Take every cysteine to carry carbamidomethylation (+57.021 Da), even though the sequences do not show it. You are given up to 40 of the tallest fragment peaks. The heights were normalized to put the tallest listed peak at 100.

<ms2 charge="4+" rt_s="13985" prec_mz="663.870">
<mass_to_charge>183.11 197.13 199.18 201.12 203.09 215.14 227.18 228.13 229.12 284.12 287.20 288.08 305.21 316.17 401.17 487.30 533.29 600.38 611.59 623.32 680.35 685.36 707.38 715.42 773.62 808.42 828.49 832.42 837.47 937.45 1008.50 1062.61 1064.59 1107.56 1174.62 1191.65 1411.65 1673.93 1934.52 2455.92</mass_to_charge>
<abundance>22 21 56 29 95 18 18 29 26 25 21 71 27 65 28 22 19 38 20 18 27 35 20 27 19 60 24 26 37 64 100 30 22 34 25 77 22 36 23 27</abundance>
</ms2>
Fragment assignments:
- y4, 533.29
- y5 +F, 680.35
- y6 +Q, 808.42
- y7 +E, 937.45
- y8 +A, 1008.50
- y9 +V, 1107.56
- b2 +MA, 203.09
- b3 +L, 316.17
- GLG internal, 228.13
Peptide: MALIGLGVSHPVLKQVAEQFLNMR selected as M+1, probability 0.85; alternatively MALIGLGVSHPVLKQ(deam)VAEQFLNMR, probability 0.05
Molecular formula: C119H199N33O31S2; Theoretical neutral mass: 2650.4451 Da; Matched intensity: 35%; Protein match: Cytochrome b-c1 complex subunit 2, mitochondrial (UQCRC2, P22695); Order not fixed by the main ion series: M1-A2, I4-Q15, L21-R24

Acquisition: The sample was sourced from Homo sapiens. The proteins were cleaved with trypsin. The method of fragmentation was HCD.